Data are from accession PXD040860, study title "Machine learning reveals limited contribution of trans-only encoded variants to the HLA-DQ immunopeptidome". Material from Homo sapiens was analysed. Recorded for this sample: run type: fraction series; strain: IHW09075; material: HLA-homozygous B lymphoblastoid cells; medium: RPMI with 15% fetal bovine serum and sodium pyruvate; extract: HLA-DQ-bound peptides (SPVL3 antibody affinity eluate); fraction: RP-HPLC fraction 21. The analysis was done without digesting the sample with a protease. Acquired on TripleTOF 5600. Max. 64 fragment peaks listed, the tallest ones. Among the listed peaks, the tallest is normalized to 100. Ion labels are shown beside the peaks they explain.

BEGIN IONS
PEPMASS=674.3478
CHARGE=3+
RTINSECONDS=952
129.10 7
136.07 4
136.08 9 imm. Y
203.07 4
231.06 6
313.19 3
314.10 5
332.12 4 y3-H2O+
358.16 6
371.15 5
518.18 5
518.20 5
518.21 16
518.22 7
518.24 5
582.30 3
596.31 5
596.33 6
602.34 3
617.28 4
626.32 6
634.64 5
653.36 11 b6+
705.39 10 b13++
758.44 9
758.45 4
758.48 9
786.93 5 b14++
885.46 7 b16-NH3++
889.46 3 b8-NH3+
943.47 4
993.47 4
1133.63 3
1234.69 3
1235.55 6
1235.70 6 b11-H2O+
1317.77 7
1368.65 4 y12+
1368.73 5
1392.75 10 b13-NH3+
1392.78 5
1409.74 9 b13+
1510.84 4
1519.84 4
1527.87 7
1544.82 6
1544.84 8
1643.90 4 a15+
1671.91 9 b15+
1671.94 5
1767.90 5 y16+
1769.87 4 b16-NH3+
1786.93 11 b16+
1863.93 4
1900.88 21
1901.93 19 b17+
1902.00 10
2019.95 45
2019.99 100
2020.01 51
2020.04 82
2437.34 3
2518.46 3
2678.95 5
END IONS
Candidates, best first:
1. RPGRGEPRFISVGYVDDT, strong
Formula: C88H137N27O28 | Explained intensity: 20% | Backbone bonds with an ion: 7 of 17 | Measured neutral mass: 2020.022 Da | Order not shown by the fragments: R1-P2, G3-E6, P7-G13